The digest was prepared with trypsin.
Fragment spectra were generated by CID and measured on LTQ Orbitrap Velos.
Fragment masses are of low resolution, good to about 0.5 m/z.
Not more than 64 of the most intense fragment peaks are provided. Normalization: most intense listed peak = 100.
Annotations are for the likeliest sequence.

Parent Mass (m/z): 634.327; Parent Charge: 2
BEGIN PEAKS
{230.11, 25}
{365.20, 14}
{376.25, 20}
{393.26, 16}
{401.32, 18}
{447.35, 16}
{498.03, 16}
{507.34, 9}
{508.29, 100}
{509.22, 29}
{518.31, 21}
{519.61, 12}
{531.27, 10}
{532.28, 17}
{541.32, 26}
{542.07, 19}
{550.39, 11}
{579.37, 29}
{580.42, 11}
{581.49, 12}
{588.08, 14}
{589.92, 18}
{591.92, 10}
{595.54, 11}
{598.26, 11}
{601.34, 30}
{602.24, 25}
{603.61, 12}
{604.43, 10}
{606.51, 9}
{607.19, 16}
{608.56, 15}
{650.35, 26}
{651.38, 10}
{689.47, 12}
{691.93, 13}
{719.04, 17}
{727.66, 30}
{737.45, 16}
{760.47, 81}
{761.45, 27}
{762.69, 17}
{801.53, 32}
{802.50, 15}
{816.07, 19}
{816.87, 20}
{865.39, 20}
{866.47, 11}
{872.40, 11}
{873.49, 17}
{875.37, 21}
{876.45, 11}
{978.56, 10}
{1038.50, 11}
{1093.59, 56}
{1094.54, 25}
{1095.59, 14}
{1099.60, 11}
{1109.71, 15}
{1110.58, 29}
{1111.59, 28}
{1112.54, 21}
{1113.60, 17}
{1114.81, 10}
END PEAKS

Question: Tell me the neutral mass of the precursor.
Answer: The expression (m/z − 1.00728) × 2 evaluates to 1266.639 Da.

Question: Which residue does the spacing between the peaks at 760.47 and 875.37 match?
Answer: Observed difference: 114.90. Matching residue: aspartate (D). Residue mass: 115.03.

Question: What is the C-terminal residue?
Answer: R (arginine).

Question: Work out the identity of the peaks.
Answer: {"531.27": "y4", "689.47": "y6", "760.47": "y7", "875.37": "y8", "393.26": "b1", "508.29": "b2", "579.37": "b3", "650.35": "b4", "737.45": "b5", "865.39": "b6", "978.56": "b7", "1093.59": "b8", "601.34": "y5-NH3", "365.20": "a1", "509.22": "b2 iso1", "580.42": "b3 iso1", "651.38": "b4 iso1", "761.45": "y7 iso1", "866.47": "b6 iso1", "876.45": "y8 iso1", "1094.54": "b8 iso1"}

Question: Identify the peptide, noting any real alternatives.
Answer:
* [TMT6plex]-YDAASQLDR, 99%

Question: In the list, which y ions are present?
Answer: y4, y6, y7 and y8.

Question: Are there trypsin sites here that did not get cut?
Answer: Missed sites: 0.